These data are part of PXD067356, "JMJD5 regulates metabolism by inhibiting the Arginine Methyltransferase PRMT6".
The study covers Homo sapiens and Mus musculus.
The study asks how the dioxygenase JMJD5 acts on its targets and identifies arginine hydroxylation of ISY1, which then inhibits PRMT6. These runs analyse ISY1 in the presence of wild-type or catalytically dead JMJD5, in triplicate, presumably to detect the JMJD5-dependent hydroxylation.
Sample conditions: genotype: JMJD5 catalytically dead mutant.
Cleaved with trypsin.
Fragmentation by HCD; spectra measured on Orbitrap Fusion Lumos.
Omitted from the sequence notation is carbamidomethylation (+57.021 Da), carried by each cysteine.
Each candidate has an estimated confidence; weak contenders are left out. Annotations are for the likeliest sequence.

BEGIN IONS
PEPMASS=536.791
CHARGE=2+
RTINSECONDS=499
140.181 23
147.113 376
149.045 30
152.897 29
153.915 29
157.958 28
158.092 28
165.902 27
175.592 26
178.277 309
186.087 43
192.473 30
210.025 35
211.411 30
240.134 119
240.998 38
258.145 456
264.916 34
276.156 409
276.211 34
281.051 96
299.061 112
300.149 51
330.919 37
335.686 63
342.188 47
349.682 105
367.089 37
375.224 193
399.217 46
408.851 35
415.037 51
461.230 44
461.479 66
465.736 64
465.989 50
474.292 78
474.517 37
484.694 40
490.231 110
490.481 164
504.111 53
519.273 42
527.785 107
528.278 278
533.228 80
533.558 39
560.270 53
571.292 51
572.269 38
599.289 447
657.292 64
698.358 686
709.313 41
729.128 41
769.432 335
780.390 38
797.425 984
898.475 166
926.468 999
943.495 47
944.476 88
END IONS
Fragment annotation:
* 147.113 = y1 +K
* 276.156 = y2 +E
* 375.224 = y3 +V
* 474.292 = y4 +V
* 186.087 = b2 +NA
* 342.188 = b3 +R
* 599.289 = b5 +QE
* 300.149 = b5 2+
* 698.358 = b6 +V
* 349.682 = b6 2+
* 797.425 = b7 +V
* 399.217 = b7 2+
* 926.468 = b8 +E
* 258.145 = y2-H2O
* 158.092 = a2
* 571.292 = a5
* 769.432 = a7
* 898.475 = a8
* 527.785 = precursor-H2O 2+
* 528.278 = precursor-NH3 2+
Putative peptide: NARQEVVEK (0.98)
Molecular formula: C44H77N15O16; Theoretical neutral mass: 1071.5673 Da; Explained intensity: 71%; Cleavages seen: 6 of 8; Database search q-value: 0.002; Protein: Kinetochore protein Nuf2 (NUF2, Q9BZD4); Organism: Homo sapiens; Neutral mass: 1071.567 Da